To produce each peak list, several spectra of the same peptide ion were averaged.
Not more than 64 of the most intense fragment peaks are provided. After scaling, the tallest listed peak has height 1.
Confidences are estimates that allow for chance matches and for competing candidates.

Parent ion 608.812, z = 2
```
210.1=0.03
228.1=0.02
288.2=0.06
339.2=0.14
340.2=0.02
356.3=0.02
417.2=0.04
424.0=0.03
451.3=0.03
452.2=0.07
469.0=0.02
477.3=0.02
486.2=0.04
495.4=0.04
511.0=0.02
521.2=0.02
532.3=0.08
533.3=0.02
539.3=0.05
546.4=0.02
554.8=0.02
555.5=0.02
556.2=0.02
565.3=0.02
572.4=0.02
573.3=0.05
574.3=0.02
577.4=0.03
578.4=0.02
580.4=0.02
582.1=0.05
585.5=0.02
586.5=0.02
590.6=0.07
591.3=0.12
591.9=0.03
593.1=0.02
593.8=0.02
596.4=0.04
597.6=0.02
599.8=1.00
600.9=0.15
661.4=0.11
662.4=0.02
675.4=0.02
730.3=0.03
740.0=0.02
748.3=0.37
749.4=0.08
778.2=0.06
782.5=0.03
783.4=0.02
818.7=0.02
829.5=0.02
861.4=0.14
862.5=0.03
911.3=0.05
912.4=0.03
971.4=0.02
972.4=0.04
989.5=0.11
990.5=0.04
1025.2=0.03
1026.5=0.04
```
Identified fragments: 210.1 b2-H2O | 288.2 y2 | 339.2 b3-NH3 | 356.3 b3 | 417.2 y3 | 451.3 b4-H2O | 452.2 b4-NH3 | 495.4 y8++ | 532.3 y4 | 533.3 y4 iso1 | 539.3 b5-NH3 | 556.2 b5 | 599.8 precursor-H2O++ | 661.4 y5 | 662.4 y5 iso1 | 730.3 y6-H2O | 748.3 y6 | 749.4 y6 iso1 | 782.5 b7-H2O | 861.4 y7 | 862.5 y7 iso1 | 972.4 y8-NH3 | 989.5 y8 | 990.5 y8 iso1
Proposed peptide: QVQLSEDEIR (confident, 99%)
Share of listed intensity explained: 67%
Bonds covered: 7 of 9
Residues the ladder does not order: Q1-V2, I9-R10

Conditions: Biological source: Schizosaccharomyces pombe. Method used for fragmentation: CID. Fragment tolerance: 0.5 m/z.